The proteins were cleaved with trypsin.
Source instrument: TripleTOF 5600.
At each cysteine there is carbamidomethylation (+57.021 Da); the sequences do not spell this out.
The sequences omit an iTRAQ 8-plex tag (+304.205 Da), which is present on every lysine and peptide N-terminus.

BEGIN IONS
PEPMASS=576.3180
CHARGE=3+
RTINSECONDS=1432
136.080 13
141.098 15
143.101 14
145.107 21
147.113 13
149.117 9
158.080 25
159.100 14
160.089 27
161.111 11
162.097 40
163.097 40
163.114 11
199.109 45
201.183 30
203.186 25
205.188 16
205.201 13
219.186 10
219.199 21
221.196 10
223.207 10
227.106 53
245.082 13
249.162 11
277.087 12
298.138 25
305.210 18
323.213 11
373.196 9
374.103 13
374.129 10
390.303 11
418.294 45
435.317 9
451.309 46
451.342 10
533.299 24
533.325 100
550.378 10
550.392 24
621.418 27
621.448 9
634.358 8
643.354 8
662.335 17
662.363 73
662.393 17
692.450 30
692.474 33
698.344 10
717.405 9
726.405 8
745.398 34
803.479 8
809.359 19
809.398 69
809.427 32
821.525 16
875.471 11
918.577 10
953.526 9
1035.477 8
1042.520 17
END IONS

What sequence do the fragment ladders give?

From precursor m/z 576.3180 and charge 3+, the neutral mass comes to 1725.932 Da.

y series, C-terminal end first, starting from the mass of water plus a proton (19.018):
y2 550.392: +531.374 = a gap consistent with K(+304.21) + V
y3 621.418: +71.026 = A
y4 692.450: +71.032 = A
MH+ exceeds the last y ion by 1034.49, corresponding to an unresolved gap

b ions: N-terminus first, starting mass one proton (1.007):
b1 418.294: +417.287 = L/I with the terminal +304.21
b2 533.325: +115.031 = D
b3 662.363: +129.038 = E
b4 809.398: +147.035 = M(+15.99)
b6 1035.477: +226.079 = a gap consistent with E + P

That gives LDEM[Oxidation]<gap 226.079>AA<gap 531.374>; these steps do not settle the rest. I and L are not distinguished.

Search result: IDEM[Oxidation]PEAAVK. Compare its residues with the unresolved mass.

226.079 Da is PE, whose residues add up to 226.095.
531.374 Da is VK[iTRAQ8plex], whose residues add up to 531.369.
Its calculated mass is 1725.943 Da, and the precursor gives 1725.932.

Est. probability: 0.99
Annotated peaks: 298.138 -> int. PEA; 305.210 -> whole tag; 390.303 -> a1; 418.294 -> b1; 533.299 -> y7++; 533.325 -> b2; 550.392 -> y2; 621.418 -> y3; 662.363 -> b3; 692.450 -> y4; 745.398 -> b4-CH4SO; 803.479 -> y5-H2O; 809.398 -> b4; 1035.477 -> b6